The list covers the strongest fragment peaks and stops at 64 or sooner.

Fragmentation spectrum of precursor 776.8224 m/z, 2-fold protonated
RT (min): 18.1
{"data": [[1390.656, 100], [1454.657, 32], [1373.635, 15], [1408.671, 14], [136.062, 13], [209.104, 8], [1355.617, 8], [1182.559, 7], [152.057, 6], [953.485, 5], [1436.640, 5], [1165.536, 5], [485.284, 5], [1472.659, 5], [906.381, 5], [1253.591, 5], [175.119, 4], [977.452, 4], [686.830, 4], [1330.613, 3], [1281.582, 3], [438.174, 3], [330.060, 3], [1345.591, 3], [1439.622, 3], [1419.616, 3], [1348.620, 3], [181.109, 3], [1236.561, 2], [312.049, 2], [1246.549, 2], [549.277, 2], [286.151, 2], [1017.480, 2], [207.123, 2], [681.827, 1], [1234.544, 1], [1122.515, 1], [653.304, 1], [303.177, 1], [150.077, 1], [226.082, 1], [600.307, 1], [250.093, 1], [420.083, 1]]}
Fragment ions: 175.119: y1 +R, 303.177: y2 +Q, 549.277: y4 +VM[Oxidation], 209.104: b2 +HA, 438.174: b5 +GGD, 286.151: y2-NH3, 485.284: y4-CH4SO, 600.307: y5-CH4SO, 1017.480: y8-H3PO4, 1246.549: y11-H3PO4, 906.381: b9-H3PO4, 181.109: a2
Plausible peptides: {"HAGGDS[Phospho]QRDVM[Oxidation]QR": "90%"}
Modified residues: phosphorylation on S6 and oxidation on M11
Formula: C56H94N23O25PS
Mass error: +3.4 ppm
Share of listed intensity explained: 12%
From protein: N-acetylgalactosaminyltransferase 7 (Galnt7, Q80VA0)
Residues: 98-110

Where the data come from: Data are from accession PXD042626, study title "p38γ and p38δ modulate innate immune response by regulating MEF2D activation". The sample under study is from Mus musculus. Cleavage enzyme: trypsin. Spectra from Q Exactive HF.